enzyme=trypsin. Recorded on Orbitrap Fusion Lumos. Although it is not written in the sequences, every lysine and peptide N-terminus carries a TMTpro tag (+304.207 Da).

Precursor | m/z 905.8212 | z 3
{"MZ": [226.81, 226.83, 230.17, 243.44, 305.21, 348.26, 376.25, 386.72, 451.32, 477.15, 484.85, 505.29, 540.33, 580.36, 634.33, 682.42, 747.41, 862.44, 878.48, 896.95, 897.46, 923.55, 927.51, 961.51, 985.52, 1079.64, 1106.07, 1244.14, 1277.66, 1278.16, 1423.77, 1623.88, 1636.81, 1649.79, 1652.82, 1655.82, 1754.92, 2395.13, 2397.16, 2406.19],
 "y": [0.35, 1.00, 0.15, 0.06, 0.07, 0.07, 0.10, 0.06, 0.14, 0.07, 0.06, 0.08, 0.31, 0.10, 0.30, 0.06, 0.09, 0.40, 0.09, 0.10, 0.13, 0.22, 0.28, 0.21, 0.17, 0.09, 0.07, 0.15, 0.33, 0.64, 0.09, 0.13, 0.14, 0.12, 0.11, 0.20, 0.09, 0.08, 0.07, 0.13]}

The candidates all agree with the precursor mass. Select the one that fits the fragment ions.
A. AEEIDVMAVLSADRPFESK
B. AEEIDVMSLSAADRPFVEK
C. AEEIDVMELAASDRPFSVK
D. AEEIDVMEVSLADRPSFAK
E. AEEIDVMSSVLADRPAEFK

AEEIDVMSLSAADRPFVEK, choice B.

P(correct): 99%
Marked peaks: b5 at 862.44 | y6(2+) at 540.33 | b3 at 634.33 | y14(2+) at 927.51 | y5 at 923.55 | b6 at 961.51 | y1 at 451.32 | b13 at 1636.81 | b14(2+) 13C at 897.46 | y12 at 1623.88 | b14(2+) at 896.95 | b1 at 376.25 | y2 at 580.36 | y6 at 1079.64 | y10 at 1423.77 | b4 at 747.41 | y13 at 1754.92 | b2 at 505.29 | a1 at 348.26 | intact tag at 305.21 | y17(2+) at 1106.07